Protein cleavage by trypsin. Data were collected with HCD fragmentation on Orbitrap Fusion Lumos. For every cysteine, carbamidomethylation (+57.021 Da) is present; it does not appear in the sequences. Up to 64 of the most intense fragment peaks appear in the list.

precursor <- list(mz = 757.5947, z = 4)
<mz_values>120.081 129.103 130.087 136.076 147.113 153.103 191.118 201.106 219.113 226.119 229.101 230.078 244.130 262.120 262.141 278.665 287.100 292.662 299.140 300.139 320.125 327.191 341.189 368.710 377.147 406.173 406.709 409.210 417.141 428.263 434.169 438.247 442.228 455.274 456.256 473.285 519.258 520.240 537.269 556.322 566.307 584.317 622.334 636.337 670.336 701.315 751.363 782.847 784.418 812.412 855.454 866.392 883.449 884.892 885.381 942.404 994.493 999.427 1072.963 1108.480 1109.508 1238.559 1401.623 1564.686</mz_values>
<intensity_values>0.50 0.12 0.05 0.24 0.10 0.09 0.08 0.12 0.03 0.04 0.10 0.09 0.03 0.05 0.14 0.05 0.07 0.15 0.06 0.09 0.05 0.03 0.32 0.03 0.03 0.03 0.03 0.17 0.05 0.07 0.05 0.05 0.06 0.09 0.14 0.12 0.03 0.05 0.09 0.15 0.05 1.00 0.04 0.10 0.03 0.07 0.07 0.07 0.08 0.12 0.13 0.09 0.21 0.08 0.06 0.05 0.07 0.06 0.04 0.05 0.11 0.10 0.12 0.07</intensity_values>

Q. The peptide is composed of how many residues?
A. The peptide has 25 residues.

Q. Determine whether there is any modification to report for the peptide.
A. No modifications to list.

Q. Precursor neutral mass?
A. 3026.350 Da, found by subtracting 1.00728 from the m/z and multiplying the difference by 4.

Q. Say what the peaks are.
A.
147.113 y1 +K
262.141 y2 +D
409.210 y3 +F
537.269 y4 +Q
636.337 y5 +V
751.363 y6 +D
866.392 y7 +D
994.493 y8 +K
1109.508 y9 +D
1238.559 y10 +E
1401.623 y11 +Y
701.315 y11^2
1564.686 y12 +Y
782.847 y12^2
884.892 y14^2 +GF
942.404 y15^2 +D
999.427 y16^2 +N
1072.963 y17^2 +F
1108.480 y18^2 +A
456.256 b4
584.317 b5 +Q
292.662 b5^2
341.189 b6^2 +P
812.412 b7 +M
406.709 b7^2
883.449 b8 +A
442.228 b8^2
129.103 y1-H2O
130.087 y1-NH3
244.130 y2-H2O
519.258 y4-H2O
520.240 y4-NH3
438.247 b4-H2O
566.307 b5-H2O
428.263 a4
556.322 a5
784.418 a7
855.454 a8
191.118 int(AF-CO)
201.106 int(PM-CO)
219.113 int(AF)
226.119 int(QP)
229.101 int(PM)
230.078 int(ND)
262.120 int(FN)
287.100 int(NDG)
300.139 int(PMA)
320.125 int(DGF)
377.147 int(FND)
434.169 int(FNDG)
455.274 int(RGLQ)
120.081 immonium F
136.076 immonium Y

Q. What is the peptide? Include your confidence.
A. ERGLQPMAFNDGFYYEDKDDVQFDK
Confidence: 99%

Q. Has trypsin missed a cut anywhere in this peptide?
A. 2 missed: after R2 and K18.

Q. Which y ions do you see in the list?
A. y1, y2, y3, y4, y5, y6, y7, y8, y9, y10, y11, y12, y14, y15, y16, y17 and y18.

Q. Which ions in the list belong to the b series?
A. b4, b5, b6, b7 and b8.

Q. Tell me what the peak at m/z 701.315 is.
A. m/z 701.315 is y11^2: the last 11 residues (YEDKDDVQFDK), charge 2+.